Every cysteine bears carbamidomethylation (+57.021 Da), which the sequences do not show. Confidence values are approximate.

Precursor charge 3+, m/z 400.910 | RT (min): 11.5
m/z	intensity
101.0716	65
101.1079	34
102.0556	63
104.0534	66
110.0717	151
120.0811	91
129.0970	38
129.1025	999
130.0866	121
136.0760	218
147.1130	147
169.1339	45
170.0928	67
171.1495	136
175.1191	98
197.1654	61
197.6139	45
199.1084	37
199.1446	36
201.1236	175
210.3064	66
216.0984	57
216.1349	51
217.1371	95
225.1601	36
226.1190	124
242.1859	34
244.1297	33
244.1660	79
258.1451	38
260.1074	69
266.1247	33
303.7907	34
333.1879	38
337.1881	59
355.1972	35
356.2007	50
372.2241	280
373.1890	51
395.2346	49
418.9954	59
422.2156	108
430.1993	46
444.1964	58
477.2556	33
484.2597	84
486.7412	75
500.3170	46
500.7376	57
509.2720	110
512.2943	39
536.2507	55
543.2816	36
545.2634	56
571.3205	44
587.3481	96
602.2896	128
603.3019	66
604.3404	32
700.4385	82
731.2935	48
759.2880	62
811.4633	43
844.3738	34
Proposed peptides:
  KLMQISKPQK [confident]
Molecular formula: C53H97N15O14S
Explained intensity: 43%
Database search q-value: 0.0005
Neutral mass: 1199.708 Da
Residues the ladder does not order: K1-L2, M3-Q4, P8-Q9
What each peak is:
101.0716	65	Q immonium
101.1079	34	a1
102.0556	63	n/a
104.0534	66	M immonium
110.0717	151	n/a
120.0811	91	n/a
129.0970	38	n/a
129.1025	999	y1-H2O
130.0866	121	y1-NH3
136.0760	218	n/a
147.1130	147	y1
169.1339	45	n/a
170.0928	67	n/a
171.1495	136	n/a
175.1191	98	n/a
197.1654	61	n/a
197.6139	45	n/a
199.1084	37	n/a
199.1446	36	n/a
201.1236	175	n/a
210.3064	66	n/a
216.0984	57	n/a
216.1349	51	n/a
217.1371	95	n/a
225.1601	36	b2-NH3
226.1190	124	n/a
242.1859	34	b2
244.1297	33	n/a
244.1660	79	n/a
258.1451	38	y2-NH3
260.1074	69	n/a
266.1247	33	n/a
303.7907	34	n/a
333.1879	38	n/a
337.1881	59	n/a
355.1972	35	y3-NH3
356.2007	50	b3-NH3
372.2241	280	y3
373.1890	51	int. LMQ
395.2346	49	p-NH3^3
418.9954	59	n/a
422.2156	108	n/a
430.1993	46	n/a
444.1964	58	n/a
477.2556	33	n/a
484.2597	84	b4-NH3
486.7412	75	n/a
500.3170	46	y4
500.7376	57	n/a
509.2720	110	n/a
512.2943	39	n/a
536.2507	55	n/a
543.2816	36	n/a
545.2634	56	n/a
571.3205	44	n/a
587.3481	96	y5
602.2896	128	n/a
603.3019	66	n/a
604.3404	32	n/a
700.4385	82	y6
731.2935	48	n/a
759.2880	62	n/a
811.4633	43	y7-NH3
844.3738	34	n/a

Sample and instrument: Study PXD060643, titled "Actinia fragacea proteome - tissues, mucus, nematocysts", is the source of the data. Organism of origin: Actinia fragacea. Digestion was done with trypsin. Acquired on Q Exactive HF with HCD.